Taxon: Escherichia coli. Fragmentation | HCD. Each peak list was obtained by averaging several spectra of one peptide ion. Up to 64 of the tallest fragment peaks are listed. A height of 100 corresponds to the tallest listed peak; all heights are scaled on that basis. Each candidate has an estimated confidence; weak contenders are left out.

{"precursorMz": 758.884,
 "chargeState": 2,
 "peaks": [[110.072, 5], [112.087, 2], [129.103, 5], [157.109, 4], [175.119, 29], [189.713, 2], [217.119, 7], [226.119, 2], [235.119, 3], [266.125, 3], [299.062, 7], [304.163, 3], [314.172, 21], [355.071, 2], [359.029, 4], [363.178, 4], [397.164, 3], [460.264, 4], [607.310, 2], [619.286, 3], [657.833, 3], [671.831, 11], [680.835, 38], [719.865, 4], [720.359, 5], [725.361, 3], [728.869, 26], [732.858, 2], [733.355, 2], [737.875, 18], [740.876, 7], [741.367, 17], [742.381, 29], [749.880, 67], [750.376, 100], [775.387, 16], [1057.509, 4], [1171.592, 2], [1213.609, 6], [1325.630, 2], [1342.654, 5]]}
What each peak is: 175.119 y1+ +R; 304.163 y2+ +E; 460.264 y3+ +R; 775.387 y5+ +WE; 680.835 y11++; 742.381 b7+; 1057.509 b9+ +WE; 1213.609 b10+ +R; 607.310 b10++; 1342.654 b11+ +E; 671.831 b11++; 157.109 y1-H2O+; 725.361 b7-NH3+; 1325.630 b11-NH3+; 749.880 p-H2O++; 750.376 p-NH3++; 112.087 R-NH3 immonium
Rank 1: RLGNSVDWERER, 99%
Theoretical neutral mass: 1515.7542 Da | Cleavages seen: 5 of 11 | Protein match: Valine--tRNA ligase (valS, P07118) | Residues the ladder does not order: L2-D7, W8-E9